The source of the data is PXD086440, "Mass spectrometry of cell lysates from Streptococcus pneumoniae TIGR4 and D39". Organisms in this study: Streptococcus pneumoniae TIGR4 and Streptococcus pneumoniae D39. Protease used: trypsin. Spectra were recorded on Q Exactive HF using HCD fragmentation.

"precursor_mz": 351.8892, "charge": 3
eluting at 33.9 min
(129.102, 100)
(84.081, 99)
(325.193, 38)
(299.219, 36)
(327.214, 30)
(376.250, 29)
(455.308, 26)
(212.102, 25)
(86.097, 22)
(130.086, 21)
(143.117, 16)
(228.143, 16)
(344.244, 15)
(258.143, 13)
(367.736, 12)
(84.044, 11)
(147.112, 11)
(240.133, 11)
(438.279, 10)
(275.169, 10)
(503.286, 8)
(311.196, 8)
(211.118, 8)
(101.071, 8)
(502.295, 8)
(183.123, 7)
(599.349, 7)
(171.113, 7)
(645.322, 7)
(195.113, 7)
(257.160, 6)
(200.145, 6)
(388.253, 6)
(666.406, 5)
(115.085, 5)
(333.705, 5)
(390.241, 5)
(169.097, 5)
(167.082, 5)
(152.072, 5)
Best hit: RAVKPNLQK
Confidence in the match: high
Other possibilities: -
Mods: none; Elemental formula: C46H84N16O12; Calculated monoisotopic mass: 1052.6455 Da; Precursor mass error: +0.3 ppm; Backbone bonds with an ion: 7 of 8; Protein match: Large ribosomal subunit protein bL28 (rpmB, Q04M37); Protein's organism: Streptococcus pneumoniae; Neutral mass: 1052.646 Da
Fragment assignments: 84.044: immonium Q-NH3, 84.081: immonium K-NH3, 86.097: immonium L/I, 101.071: immonium Q, 129.102: y1-H2O+, 130.086: y1-NH3+, 143.117: internal AV-CO, 147.112: y1+, 171.113: internal AV, 211.118: b2-NH3+, 212.102: internal PN, 228.143: b2+, 257.160: y2-H2O+, 258.143: y2-NH3+, 275.169: y2+, 299.219: a3+, 325.193: b6-NH3++, 327.214: b3+, 333.705: b6++, 388.253: y3+, 390.241: b7++, 438.279: b4-NH3+, 455.308: b4+, 502.295: y4+, 599.349: y5+, 666.406: b6+